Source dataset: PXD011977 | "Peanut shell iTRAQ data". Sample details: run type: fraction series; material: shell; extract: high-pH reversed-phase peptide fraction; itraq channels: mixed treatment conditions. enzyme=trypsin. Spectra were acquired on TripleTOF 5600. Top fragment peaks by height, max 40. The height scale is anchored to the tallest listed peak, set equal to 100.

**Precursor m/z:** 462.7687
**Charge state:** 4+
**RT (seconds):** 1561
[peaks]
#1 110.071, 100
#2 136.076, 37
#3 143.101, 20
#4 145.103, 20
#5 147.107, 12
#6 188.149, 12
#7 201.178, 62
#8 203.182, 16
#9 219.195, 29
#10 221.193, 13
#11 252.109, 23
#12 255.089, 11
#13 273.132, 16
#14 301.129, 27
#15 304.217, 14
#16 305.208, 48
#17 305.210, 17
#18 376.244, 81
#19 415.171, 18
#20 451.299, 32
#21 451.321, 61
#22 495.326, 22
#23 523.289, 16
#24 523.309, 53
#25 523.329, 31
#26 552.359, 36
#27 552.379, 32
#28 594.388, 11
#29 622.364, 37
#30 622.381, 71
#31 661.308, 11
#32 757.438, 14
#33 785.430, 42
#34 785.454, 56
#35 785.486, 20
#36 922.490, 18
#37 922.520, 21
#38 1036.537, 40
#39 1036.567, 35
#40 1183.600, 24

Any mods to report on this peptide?
Yes, it bears an iTRAQ 8-plex tag on the N-terminus and an iTRAQ 8-plex tag on K10.

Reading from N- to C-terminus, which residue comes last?
Lysine (K)

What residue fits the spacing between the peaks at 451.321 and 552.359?
The residue matching the gap of 101.038 is threonine (T), residue mass 101.048.

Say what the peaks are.
451.321 y(1); 552.359 y(2); 376.244 b(1); 523.309 b(2); 622.381 b(3); 785.454 b(4); 922.520 b(5); 1036.537 b(6); 1183.600 b(7); 495.326 a(2); 594.388 a(3); 252.109 int(HN); 415.171 int(YHN); 110.071 H immonium; 136.076 Y immonium; 305.210 whole tag

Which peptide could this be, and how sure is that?
(itraq8)-AFVYHNFLTK(itraq8) (99%)

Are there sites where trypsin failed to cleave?
It has none.

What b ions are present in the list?
b1, b2, b3, b4, b5, b6 and b7.

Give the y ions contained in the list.
y1 and y2.